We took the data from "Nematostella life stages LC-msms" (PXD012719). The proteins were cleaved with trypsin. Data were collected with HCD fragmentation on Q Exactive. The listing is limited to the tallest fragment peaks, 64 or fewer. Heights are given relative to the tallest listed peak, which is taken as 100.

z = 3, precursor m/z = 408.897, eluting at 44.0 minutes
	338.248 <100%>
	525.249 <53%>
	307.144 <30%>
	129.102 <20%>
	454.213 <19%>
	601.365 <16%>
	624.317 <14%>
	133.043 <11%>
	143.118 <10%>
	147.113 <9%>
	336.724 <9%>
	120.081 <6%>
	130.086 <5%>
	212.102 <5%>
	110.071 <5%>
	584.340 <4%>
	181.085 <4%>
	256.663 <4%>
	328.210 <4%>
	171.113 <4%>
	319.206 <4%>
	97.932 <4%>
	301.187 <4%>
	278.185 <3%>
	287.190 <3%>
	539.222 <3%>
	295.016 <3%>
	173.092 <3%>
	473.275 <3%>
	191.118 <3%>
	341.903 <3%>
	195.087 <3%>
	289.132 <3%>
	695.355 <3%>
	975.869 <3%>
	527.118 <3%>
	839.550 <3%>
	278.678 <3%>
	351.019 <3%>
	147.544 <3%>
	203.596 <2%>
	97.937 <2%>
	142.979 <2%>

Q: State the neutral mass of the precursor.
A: The m/z less the proton mass (1.00728), all multiplied by 3, is 1223.669 Da.

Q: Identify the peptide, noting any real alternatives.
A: KKTATAVAFC[+57.0215]K
ID confidence: 99%

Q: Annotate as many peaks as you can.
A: 120.081 -> F immonium | 129.102 -> b2^2 | 130.086 -> y1-NH3 | 133.043 -> C(cam) immonium | 147.113 -> y1 | 171.113 -> b3-NH3^2 | 173.092 -> internal-TA | 256.663 -> b5-H2O^2 | 289.132 -> y2-H2O | 301.187 -> b6^2 | 307.144 -> y2 | 454.213 -> y3 | 525.249 -> y4 | 584.340 -> b6-NH3 | 601.365 -> b6 | 624.317 -> y5 | 695.355 -> y6

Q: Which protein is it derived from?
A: Small ribosomal subunit protein uS9 (NEMVEDRAFT_v1g245162, A7SGN4), residues 11 to 21.